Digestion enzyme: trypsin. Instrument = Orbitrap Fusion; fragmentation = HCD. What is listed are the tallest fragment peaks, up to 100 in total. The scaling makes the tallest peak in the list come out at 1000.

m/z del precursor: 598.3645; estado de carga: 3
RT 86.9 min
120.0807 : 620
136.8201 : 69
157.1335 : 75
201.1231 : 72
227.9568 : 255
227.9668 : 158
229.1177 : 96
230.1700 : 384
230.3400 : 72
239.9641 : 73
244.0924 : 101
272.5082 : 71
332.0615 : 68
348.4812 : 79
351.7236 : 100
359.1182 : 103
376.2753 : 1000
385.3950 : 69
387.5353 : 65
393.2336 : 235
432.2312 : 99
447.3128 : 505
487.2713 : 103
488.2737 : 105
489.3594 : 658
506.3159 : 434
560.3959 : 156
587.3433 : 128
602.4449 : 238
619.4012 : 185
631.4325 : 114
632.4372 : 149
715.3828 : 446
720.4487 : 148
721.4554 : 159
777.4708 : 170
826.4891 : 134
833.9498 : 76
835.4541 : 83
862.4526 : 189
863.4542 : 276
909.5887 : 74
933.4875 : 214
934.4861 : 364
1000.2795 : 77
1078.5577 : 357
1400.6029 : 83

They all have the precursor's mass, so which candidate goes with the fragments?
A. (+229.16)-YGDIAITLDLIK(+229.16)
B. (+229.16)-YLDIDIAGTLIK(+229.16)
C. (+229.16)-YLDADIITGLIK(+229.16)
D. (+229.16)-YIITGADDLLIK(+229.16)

Which one? D, (+229.16)-YIITGADDLLIK(+229.16). The number of matched b and y ions is 4 for A, 5 for B, 5 for C and 9 for D.

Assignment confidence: 0.99
Identified fragments: cleaved tag (230.17), int(GAD) (244.09), int(GADD) (359.12), y1 (376.28), b1 (393.23), y2 (489.36), b2 (506.32), y3 (602.44), b3 (619.40), b4 (720.45), b5 (777.47), b8 (1078.56)